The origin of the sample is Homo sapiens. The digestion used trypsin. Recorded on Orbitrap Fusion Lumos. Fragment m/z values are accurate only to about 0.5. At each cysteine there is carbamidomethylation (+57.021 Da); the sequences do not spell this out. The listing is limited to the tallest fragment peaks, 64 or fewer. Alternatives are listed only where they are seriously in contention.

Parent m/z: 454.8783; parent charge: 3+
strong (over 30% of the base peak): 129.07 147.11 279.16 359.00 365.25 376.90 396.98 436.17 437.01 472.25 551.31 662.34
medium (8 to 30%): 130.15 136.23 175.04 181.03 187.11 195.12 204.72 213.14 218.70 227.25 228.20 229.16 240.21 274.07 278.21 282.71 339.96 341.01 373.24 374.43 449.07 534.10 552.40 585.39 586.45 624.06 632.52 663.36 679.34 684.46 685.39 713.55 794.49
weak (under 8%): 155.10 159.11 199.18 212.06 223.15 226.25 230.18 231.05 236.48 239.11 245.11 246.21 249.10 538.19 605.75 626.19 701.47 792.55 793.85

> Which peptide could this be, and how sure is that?
VKEDPDQGESMK
ID confidence: 0.99

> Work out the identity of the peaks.
147.11: y1
278.21: y2
365.25: y3
551.31: y5
679.34: y6
632.52: y11 2+
472.25: b4
684.46: b6
129.07: y1-H2O
794.49: y7 or b7-H2O
449.07: prec-H2O 3+
552.40: y5 iso1

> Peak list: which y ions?
y1, y2, y3, y5, y6 and y11.

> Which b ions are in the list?
b4 and b6.

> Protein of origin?
Glycosyltransferase 8 domain-containing protein 1 (GLT8D1, Q68CQ7), residues 137 to 148.

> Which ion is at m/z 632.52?
The ion y11 2+ gives the peak at m/z 632.52; it corresponds to the last 11 residues (KEDPDQGESMK), charge 2+.